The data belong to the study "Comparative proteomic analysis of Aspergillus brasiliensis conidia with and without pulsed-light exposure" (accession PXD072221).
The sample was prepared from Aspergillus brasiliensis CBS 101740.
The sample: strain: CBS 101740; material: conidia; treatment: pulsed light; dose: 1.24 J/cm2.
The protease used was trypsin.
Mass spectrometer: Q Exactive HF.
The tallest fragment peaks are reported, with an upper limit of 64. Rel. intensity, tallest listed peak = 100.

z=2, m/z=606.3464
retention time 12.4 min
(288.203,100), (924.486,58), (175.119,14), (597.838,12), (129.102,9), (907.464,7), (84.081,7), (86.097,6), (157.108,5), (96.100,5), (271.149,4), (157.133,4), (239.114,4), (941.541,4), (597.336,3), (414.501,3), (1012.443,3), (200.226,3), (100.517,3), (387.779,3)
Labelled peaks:
175.119  y1 +R
288.203  y2 +I
941.541  y8
271.149  b2 +RN
924.486  b8
157.108  y1-H2O
907.464  b8-NH3
597.336  precursor-H2O++
84.081  immonium K-NH3
86.097  immonium L/I
Best hit: RNPLKEADIR
Est. probability: 0.90
Calculated monoisotopic mass: 1210.6782 Da; Mass error: +0.0 ppm; Share of listed intensity explained: 81%; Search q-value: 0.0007; Protein: Nephrocystin 3-like N-terminal domain-containing protein (ASPBRDRAFT_211648, A0A1L9U3L0); Precursor neutral mass: 1210.678 Da; Stretches of unproven order: R1-N2, P3-D8